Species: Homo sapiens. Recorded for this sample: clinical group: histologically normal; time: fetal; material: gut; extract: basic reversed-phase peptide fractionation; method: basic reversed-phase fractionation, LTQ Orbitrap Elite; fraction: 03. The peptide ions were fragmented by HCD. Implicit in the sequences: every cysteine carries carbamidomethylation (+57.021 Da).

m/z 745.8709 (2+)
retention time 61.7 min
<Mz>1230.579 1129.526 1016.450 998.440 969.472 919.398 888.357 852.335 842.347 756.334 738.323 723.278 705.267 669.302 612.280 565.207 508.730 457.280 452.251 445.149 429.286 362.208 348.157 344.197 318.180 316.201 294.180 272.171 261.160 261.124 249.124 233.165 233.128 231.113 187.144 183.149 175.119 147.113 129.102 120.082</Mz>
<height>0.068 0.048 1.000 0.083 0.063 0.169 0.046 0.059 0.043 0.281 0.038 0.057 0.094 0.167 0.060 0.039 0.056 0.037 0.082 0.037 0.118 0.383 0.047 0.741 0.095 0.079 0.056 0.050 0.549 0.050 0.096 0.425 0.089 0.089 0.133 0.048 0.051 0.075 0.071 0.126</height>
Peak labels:
mz,ion
147.113,y1 +K
294.180,y2 +F
452.251,y4 +GT
612.280,y5 +C
669.302,y6 +G
756.334,y7 +S
919.398,y8 +Y
1016.450,y9 +P
508.730,y9(2+)
1129.526,y10 +I
1230.579,y11 +T
261.160,b2 +IF
362.208,b3 +T
129.102,y1-H2O
738.323,y7-H2O
998.440,y9-H2O
344.197,b3-H2O
457.280,b4-H2O
233.165,a2
231.113,FT-H2O internal
233.128,PY-CO internal
249.124,FT internal
261.124,PY internal
348.157,PYS internal
565.207,PYSGC internal
120.082,imm. F
Matches:
  IFTIPYSGCGTFK, probability 0.99
Precursor mass error: -0.2 ppm; Protein: Scavenger receptor cysteine-rich domain-containing protein DMBT1 (DMBT1, Q9UGM3); Location: 2172-2184; Protein's organism: Homo sapiens; Precursor neutral mass: 1489.727 Da